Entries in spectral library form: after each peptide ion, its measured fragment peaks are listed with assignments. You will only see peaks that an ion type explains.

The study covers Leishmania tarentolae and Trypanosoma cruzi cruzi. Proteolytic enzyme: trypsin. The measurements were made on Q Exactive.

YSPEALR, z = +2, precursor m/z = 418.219
70.0657 67 P immonium
86.0969 10 L/I immonium
136.0755 97 Y immonium
175.1190 15 y1
199.1075 13 internal PE-CO
223.1073 59 a2
227.1024 6 internal PE
251.1027 11 b2
271.1789 4 y2-NH3
284.1661 4 y5-H2O^2
293.1708 100 y5^2
359.2387 38 y3
488.2823 42 y4
585.3362 62 y5
672.3622 7 y6
Confidence: 98%

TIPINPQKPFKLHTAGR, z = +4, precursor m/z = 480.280
183.1489 55 internal IP-CO
187.1438 100 a2
211.1437 22 internal IP
215.1389 13 b2
226.1176 20 internal PQ
239.1125 3 internal HT
271.1454 6 y5^2
325.1865 26 internal PIN
340.1614 4 internal NPQ
342.8670 4 y9^3
354.2139 9 internal PQK
404.2239 16 y4
422.2374 4 internal PINP
460.6026 16 y12^3
498.6151 15 y13^3
513.7944 29 y9^2
523.2735 4 y5-H2O
536.3130 4 y14^3
541.2837 16 y5
568.6577 20 y15^3
577.8425 10 y10^2
633.3555 6 y11-NH3^2
654.3694 15 y6
681.8805 4 y12-NH3^2
690.3966 51 y12^2
738.4164 4 y13-H2O^2
738.9039 7 y13-NH3^2
747.4199 28 y13^2
782.4700 5 y7
803.9626 6 y14^2
1026.5844 50 y9
1154.6842 6 y10
Confidence: 99%

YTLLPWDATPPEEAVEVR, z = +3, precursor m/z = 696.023
159.0918 14 W immonium
175.1191 37 y1
199.1073 10 internal TP
237.1229 13 a2
247.1076 33 b2-H2O
256.1446 15 internal PW-CO
265.1183 25 b2
274.1872 53 y2
284.1386 30 internal PW
302.1155 8 internal WD
360.1911 71 b3-H2O
378.2001 16 b3
399.1664 48 internal PWD
403.2322 10 y3
463.2920 11 a4
464.7386 8 y8^2
470.2050 16 internal PWDA
491.2880 12 b4
502.2945 16 y4
513.2665 74 y9^2
571.2515 17 internal PWDAT
573.3300 9 y5
702.3766 22 y6
831.4159 16 y7
928.4734 84 y8
1025.5280 100 y9
Confidence: 99%